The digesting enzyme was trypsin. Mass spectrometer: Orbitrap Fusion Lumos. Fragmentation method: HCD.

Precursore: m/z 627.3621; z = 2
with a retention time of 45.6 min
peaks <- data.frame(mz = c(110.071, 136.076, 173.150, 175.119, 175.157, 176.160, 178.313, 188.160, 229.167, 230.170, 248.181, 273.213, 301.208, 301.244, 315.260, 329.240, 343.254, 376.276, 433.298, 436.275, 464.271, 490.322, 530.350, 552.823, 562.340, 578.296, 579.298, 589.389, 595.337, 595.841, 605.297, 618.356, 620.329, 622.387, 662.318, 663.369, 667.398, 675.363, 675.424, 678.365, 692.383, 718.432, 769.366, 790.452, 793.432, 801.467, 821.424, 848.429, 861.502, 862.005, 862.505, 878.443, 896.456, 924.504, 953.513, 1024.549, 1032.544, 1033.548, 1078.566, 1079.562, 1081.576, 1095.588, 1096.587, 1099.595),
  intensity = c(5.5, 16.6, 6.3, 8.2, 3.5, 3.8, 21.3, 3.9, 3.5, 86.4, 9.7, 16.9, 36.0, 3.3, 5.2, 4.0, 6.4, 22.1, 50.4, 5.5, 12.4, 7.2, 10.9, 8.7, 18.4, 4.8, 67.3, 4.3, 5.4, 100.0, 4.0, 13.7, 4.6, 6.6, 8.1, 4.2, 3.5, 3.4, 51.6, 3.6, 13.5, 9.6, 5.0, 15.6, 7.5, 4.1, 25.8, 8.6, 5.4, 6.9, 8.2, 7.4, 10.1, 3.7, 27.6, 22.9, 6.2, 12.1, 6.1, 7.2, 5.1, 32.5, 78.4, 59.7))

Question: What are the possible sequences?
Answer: (tmt)-AYDLEGK(tmt)
P(correct): 99%

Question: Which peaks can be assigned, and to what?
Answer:
| m/z | ion |
|---|---|
| 136.076 | Y immonium |
| 230.170 | tag ion |
| 273.213 | a1+ |
| 301.208 | b1+ |
| 376.276 | y1+ |
| 433.298 | y2+ |
| 436.275 | a2+ |
| 464.271 | b2+ |
| 562.340 | y3+ |
| 579.298 | b3+ |
| 618.356 | precursor-H2O++ |
| 675.424 | y4+ |
| 692.383 | b4+ |
| 790.452 | y5+ |
| 793.432 | a5+ |
| 821.424 | b5+ |
| 878.443 | b6+ |
| 953.513 | y6+ |

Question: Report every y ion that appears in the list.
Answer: y1, y2, y3, y4, y5 and y6.

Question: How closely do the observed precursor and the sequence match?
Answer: The expected m/z is 627.3607, making the error +2.2 ppm.

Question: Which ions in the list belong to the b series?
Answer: b1, b2, b3, b4, b5 and b6.

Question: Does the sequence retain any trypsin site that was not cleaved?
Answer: No missed cleavages.